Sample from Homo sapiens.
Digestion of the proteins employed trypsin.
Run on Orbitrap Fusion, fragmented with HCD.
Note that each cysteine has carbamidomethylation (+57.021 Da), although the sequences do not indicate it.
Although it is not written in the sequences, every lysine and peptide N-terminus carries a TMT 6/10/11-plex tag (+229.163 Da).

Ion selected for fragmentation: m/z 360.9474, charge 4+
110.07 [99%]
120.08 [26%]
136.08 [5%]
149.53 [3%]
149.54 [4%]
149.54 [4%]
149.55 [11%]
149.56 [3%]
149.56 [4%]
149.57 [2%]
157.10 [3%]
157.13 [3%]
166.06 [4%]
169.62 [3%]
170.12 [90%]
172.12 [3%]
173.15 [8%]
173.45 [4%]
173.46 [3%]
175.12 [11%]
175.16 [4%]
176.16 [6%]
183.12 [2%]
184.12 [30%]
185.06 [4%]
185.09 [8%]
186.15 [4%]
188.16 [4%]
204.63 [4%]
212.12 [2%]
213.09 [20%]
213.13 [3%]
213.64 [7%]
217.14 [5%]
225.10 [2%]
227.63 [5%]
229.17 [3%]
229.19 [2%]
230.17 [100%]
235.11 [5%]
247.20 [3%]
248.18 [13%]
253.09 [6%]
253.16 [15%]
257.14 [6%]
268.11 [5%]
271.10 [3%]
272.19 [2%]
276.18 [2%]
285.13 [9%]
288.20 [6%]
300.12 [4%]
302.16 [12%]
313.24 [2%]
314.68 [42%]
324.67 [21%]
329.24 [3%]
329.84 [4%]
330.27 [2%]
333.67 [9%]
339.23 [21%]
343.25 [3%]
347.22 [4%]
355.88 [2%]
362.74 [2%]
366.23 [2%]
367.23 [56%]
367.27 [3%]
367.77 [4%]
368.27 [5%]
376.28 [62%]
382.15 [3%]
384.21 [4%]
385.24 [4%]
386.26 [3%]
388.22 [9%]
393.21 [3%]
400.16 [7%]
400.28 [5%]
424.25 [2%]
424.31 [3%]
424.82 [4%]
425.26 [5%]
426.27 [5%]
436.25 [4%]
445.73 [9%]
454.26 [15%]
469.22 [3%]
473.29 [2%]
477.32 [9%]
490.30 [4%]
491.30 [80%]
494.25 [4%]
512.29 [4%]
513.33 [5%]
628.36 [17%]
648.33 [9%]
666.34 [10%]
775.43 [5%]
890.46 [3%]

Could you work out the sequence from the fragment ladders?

Precursor m/z 360.9474, charge 4+, neutral mass 1439.760 Da.

For the y series, read from the C-terminus and start from water plus a proton (19.018):
y1 376.28: +357.26 = K(+229.16)
y2 491.30: +115.02 = D
y3 628.36: +137.06 = H
y4 775.43: +147.07 = F
y5 890.46: +115.03 = D
Spacing between the final y ion and MH+: 550.31 = a gap of unknown composition

Reading from the N-terminal end, the b series starts at a proton (1.007):
b1 367.23: +366.22 = H with the terminal +229.16
b2 454.26: +87.03 = S
b4 666.34: +212.08 = a gap that fits D + P (order open)

Across the two ladders, b 454.26 to the complement of y 890.46: 97.06 = P

We match the spectrum to HSPDFHDK, calculated mass 1439.756 Da.

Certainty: secure
Assignments: [(110.07, "immonium H"), (120.08, "immonium F"), (157.10, "int(SP-28)"), (184.12, "b1^2+"), (185.09, "int(SP)"), (213.09, "int(PD)"), (225.10, "int(HD-28)"), (227.63, "b2^2+"), (230.17, "intact tag"), (253.09, "int(HD)"), (257.14, "int(FH-28)"), (285.13, "int(FH)"), (300.12, "int(SPD)"), (314.68, "y3^2+"), (324.67, "b4-18^2+"), (329.84, "y6^3+"), (333.67, "b4^2+"), (339.23, "a1"), (367.23, "b1"), (376.28, "y1"), (388.22, "y4^2+"), (400.16, "int(DFH)"), (426.27, "a2"), (436.25, "b2-18"), (445.73, "y5^2+"), (454.26, "b2"), (473.29, "y2-18"), (491.30, "y2"), (494.25, "y6^2+"), (628.36, "y3"), (648.33, "b4-18"), (666.34, "b4"), (775.43, "y4"), (890.46, "y5")]